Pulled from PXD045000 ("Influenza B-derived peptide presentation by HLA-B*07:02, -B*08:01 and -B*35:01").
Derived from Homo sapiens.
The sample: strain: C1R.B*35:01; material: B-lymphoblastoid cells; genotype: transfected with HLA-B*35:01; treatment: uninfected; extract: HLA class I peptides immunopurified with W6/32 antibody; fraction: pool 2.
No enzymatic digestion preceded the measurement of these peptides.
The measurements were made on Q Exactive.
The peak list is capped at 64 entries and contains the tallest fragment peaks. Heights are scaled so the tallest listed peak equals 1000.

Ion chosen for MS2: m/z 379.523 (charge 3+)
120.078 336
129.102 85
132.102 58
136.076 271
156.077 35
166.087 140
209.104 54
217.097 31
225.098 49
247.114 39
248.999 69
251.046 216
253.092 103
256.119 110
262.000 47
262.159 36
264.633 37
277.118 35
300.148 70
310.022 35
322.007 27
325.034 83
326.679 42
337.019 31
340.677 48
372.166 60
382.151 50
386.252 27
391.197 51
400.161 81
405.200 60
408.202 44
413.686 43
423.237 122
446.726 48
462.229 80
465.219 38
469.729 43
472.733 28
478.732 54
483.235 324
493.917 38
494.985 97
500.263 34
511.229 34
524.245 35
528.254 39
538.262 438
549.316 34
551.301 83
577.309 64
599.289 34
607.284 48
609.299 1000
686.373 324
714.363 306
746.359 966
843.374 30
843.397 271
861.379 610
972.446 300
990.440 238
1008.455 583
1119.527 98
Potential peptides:
* KFDHADRTF 99%
Modifications: none | Molecular formula: C51H73N15O15 | Calculated mass: 1135.5411 Da | Share of listed intensity explained: 54% | Cleavages seen: 7 of 8 | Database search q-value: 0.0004 | Source protein: Lipopolysaccharide-responsive and beige-like anchor protein (LRBA, P50851) | Position in protein: 2332-2340 | Taxon: Homo sapiens | Observed mass: 1135.547 Da | Order taken from the database: R7-T8
Fragment ions: y1 +F 166.087 | y3 +RT 423.237 | y4 +D 538.262 | y5 +A 609.299 | y6 +H 746.359 | y7 +D 861.379 | y8 +F 1008.455 | b3 +KFD 391.197 | b4 +H 528.254 | b4++ 264.633 | b5 +A 599.289 | b5++ 300.148 | y7-H2O 843.374 | y8-H2O 990.440 | b4-NH3 511.229 | b4-NH3++ 256.119 | a4 500.263 | internal-HA 209.104 | internal-DH-CO 225.098 | internal-DH 253.092 | internal-FDH 400.161